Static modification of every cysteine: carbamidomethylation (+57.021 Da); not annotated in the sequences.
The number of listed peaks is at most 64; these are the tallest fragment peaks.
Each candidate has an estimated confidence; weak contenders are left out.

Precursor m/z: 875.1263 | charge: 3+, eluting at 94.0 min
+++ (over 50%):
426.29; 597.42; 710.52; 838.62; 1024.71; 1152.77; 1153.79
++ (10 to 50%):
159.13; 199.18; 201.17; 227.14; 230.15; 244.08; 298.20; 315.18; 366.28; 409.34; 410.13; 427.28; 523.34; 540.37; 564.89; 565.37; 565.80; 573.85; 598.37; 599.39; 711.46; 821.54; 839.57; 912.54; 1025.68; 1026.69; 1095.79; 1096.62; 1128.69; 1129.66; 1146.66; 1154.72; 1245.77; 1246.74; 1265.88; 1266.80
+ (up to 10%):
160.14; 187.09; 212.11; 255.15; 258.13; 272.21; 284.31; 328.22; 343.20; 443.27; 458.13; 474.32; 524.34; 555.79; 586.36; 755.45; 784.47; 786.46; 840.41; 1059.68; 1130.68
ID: DNLDKPTQFSVLLGAWQLGNPGPR (prob. 99%)
Error: +0.6 ppm
Share of listed intensity explained: 75%
Residues the ladder does not order: D1-N2, P6-T7, P21-G22, P23-R24
Assignments: y_2 +PR 272.21 | y_4 +PG 426.29 | y_5 +N 540.37 | y_6 +G 597.42 | y_7 +L 710.52 | y_8 +Q 838.62 | y_9 +W 1024.71 | y_10 +A 1095.79 | y_11 +G 1152.77 | y_12 +L 1265.88 | b_2 +DN 230.15 | b_3 +L 343.20 | b_4 +D 458.13 | b_5 +K 586.36 | b_7 +PT 784.47 | b_8 +Q 912.54 | b_9 +F 1059.68 | b_10 +S 1146.66 | b_10^2 573.85 | b_11 +V 1245.77 | y_4-NH3 409.34 | y_5-NH3 523.34 | y_8-NH3 821.54 | b_2-H2O 212.11 | b_10-H2O 1128.69 | a_3 315.18 | immonium W 159.13 | y_4 M+1 427.28 | y_6 M+1 598.37 | y_7 M+1 711.46 | y_8 M+1 839.57 | y_9 M+1 1025.68 | y_10 M+1 1096.62 | y_11 M+1 1153.79 | b_11 M+1 1246.74

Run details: The enzyme used for digestion was trypsin. How were the ions fragmented? By HCD. Fragments were measured at unit resolution, so match them within 0.5 m/z.